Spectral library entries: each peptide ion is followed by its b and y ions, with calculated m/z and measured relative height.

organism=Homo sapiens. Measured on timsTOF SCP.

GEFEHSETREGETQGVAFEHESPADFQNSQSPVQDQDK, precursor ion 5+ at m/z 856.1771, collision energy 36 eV
  415.206 68 y7²⁺
  458.722 24 y8²⁺
  463.182 86 b4
  505.225 71 y4
  522.751 73 y9²⁺
  601.757 96 b10²⁺
  623.289 60 y11²⁺
  633.284 60 y5
  829.405 50 y7
  916.437 100 y8
  922.906 31 b17²⁺
  1010.448 16 y18²⁺

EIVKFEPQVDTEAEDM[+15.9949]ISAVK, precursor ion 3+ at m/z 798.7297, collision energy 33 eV
  243.134 61 b2
  317.218 54 y3
  404.250 76 y4
  470.297 40 b4
  486.263 83 b8²⁺
  490.242 89 y9²⁺
  593.311 72 b10²⁺
  605.287 93 y11²⁺
  617.366 82 b5
  643.835 85 b11²⁺
  708.356 100 b12²⁺
  743.875 67 b13²⁺
  746.408 72 b6
  779.397 36 y7
  824.890 82 y15²⁺
  908.439 43 y8
  971.520 54 b8
  979.477 59 y9
  995.969 59 b17²⁺
  1070.588 65 b9
  1108.519 94 y10

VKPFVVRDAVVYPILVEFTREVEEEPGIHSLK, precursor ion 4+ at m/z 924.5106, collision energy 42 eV
  347.229 69 y3
  376.227 88 y7²⁺
  484.288 43 y4
  506.801 88 b9²⁺
  556.335 100 b10²⁺
  569.791 68 y10²⁺
  605.869 98 b11²⁺
  654.393 44 y6
  670.429 30 b6
  687.401 71 b12²⁺
  735.927 99 b13²⁺
  751.446 70 y7
  761.897 74 y13²⁺
  826.530 39 b7
  880.489 14 y8
  950.476 50 y16²⁺
  1000.010 73 y17²⁺
  1012.594 45 b9
  1036.601 55 b18²⁺
  1056.552 45 y18²⁺
  1161.621 74 y20²⁺

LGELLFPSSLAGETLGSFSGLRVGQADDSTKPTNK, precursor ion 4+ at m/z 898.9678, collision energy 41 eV
  300.155 91 b3
  413.239 62 b4
  459.256 50 y4
  526.324 93 b5
  673.392 100 b6
  688.399 32 y6
  770.445 22 b7
  775.431 21 y7
  843.942 47 y16²⁺
  887.458 50 y17²⁺
  890.458 45 y8
  944.509 25 b9
  960.992 52 y18²⁺
  1004.508 15 y19²⁺
  1005.485 38 y9
  1033.019 50 y20²⁺
  1204.606 13 y23²⁺
  1233.117 22 y24²⁺
  1268.635 53 y25²⁺

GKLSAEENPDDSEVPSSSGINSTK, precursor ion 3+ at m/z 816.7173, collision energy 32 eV
  397.206 9 y8²⁺
  449.235 12 y4
  457.277 35 b5
  489.249 65 y10²⁺
  538.783 56 y11²⁺
  562.320 27 y5
  578.759 47 b11²⁺
  586.320 69 b6
  619.341 33 y6
  622.276 64 b12²⁺
  686.797 74 b13²⁺
  706.373 31 y7
  715.362 46 b7
  736.331 100 b14²⁺
  793.405 40 y8
  810.373 29 y16²⁺
  828.373 31 b16²⁺
  829.405 24 b8
  880.437 42 y9
  977.490 87 y10
  1076.558 18 y11
  1156.512 21 b11
  1372.586 16 b13
  1471.655 31 b14

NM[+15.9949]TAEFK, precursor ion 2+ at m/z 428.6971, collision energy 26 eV
  262.086 61 b2
  294.181 46 y2
  363.133 50 b3
  423.224 40 y3
  434.170 25 b4
  494.261 100 y4
  563.213 54 b5
  595.309 37 y5
  742.344 12 y6

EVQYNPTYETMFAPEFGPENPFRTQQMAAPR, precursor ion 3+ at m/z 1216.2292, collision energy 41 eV
  272.172 83 y2
  357.177 41 b3
  520.240 67 b4
  634.283 40 b5
  708.862 40 y12²⁺
  1037.002 100 y18²⁺
  1072.521 53 y19²⁺
  1146.055 43 y20²⁺
  1211.575 51 y21²⁺
  1574.683 36 b13

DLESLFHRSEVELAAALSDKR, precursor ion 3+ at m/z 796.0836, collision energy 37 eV
  303.214 42 y2
  418.241 56 y3
  505.273 46 y4
  607.794 76 b10²⁺
  618.357 48 y5
  657.328 86 b11²⁺
  689.394 27 y6
  705.345 87 b6
  721.849 68 b12²⁺
  760.431 47 y7
  772.923 14 y14²⁺
  778.391 68 b13²⁺
  813.910 80 b14²⁺
  831.468 58 y8
  841.453 97 y15²⁺
  849.428 42 b15²⁺
  884.947 54 b16²⁺
  944.552 44 y9
  971.529 100 y17²⁺
  1042.518 42 b19²⁺

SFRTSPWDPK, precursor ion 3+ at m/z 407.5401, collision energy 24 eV
  244.166 55 y2
  338.674 72 b6²⁺
  492.257 48 b4
  545.272 100 y4
  579.289 90 b5
  642.325 68 y5

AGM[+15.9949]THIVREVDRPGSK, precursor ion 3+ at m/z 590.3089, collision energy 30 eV
  377.149 30 b4
  379.711 30 y7²⁺
  506.256 54 b9²⁺
  522.283 44 y9²⁺
  544.320 38 y5
  571.817 39 y10²⁺
  628.359 45 y11²⁺
  659.347 29 y6
  696.889 31 y12²⁺
  726.360 30 b7
  747.413 100 y13²⁺
  758.416 57 y7
  768.391 31 b14²⁺
  849.441 29 y15²⁺
  887.458 36 y8
  1225.599 36 b11

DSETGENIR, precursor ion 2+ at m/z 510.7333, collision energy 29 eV
  288.203 19 y2
  332.109 24 b3
  402.246 12 y3
  433.157 17 b4
  531.289 67 y4
  588.310 100 y5
  619.221 8 b6
  689.358 60 y6
  818.400 27 y7
  846.348 9 b8

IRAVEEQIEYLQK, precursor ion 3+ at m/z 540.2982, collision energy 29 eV
  349.695 92 b6²⁺
  388.255 60 y3
  397.226 100 y6²⁺
  413.725 71 b7²⁺
  440.298 89 b4
  551.319 43 y4
  569.341 62 b5
  680.361 69 y5
  698.383 71 b6
  753.402 60 y12²⁺
  793.445 51 y6
  826.442 40 b7
  921.504 77 y7
  939.526 31 b8

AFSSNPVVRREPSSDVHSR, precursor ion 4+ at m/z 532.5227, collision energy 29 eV
  262.151 71 y2
  306.145 53 b3
  307.156 17 y5²⁺
  399.210 58 y3
  442.715 100 y8²⁺
  498.278 66 y4
  585.286 81 y10²⁺
  613.305 78 y5
  700.337 32 y6
  712.871 58 y12²⁺
  802.409 56 b8
  810.932 46 y14²⁺
  815.403 91 b15²⁺
  884.422 95 y8
  1013.465 49 y9